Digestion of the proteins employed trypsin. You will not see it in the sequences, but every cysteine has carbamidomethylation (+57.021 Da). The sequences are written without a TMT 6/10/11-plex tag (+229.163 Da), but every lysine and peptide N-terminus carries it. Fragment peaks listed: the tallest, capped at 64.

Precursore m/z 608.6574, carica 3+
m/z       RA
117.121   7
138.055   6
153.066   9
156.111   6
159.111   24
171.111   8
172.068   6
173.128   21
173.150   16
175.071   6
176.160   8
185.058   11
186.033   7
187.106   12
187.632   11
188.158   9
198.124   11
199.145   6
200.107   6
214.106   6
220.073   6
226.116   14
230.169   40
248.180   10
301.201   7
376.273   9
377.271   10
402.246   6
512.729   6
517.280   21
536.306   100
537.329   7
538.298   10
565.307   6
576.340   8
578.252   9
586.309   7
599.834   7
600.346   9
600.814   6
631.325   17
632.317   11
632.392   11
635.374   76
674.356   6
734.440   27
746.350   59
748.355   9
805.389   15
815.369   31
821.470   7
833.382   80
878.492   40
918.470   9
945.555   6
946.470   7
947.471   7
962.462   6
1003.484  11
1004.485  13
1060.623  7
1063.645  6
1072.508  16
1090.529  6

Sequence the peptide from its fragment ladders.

With a charge of 3+, the precursor at m/z 608.6574 amounts to 1822.950 Da as a neutral molecule.

y series, read from the C-terminus, starting from water plus a proton (19.018):
y1 376.273: +357.255 = K(+229.16)
y2 536.306: +160.033 = C(+57.02)
y3 635.374: +99.068 = V
y4 734.440: +99.066 = V
y5 821.470: +87.030 = S
y6 878.492: +57.022 = G
Gap from the last y ion to MH+: 945.47 = a gap (residues unknown)

Starting from a proton (1.007), the b series reads from the N-terminus:
b? 517.280: +516.273 = a gap that could be T + W, after taking off the terminal +229.16
b? 631.325: +114.045 = N
b? 746.350: +115.025 = D
b? 833.382: +87.032 = S
b? 946.470: +113.088 = L/I
b? 1003.484: +57.014 = G
b? 1090.529: +87.045 = S

Sequence with mass gaps: {516.273}NDSLGSVVCK. L stands for leucine or isoleucine, which have the same mass.

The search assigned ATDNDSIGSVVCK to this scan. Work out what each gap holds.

- (tmt)-ATD: calculated 516.275, observed 516.273
Total: 1822.950 Da calculated, 1822.950 Da from the precursor.

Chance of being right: 0.99
Fragment matches: 159.111 internal SV-CO, 171.111 internal IG, 187.106 internal SV, 199.145 internal VV, 230.169 whole tag, 376.273 y1, 517.280 b3, 536.306 y2, 631.325 b4, 635.374 y3, 734.440 y4, 746.350 b5, 805.389 a6, 815.369 b6-H2O, 821.470 y5, 833.382 b6, 878.492 y6, 918.470 a7, 946.470 b7, 947.471 b7 M+1, 1003.484 b8, 1004.485 b8 M+1, 1072.508 b9-H2O, 1090.529 b9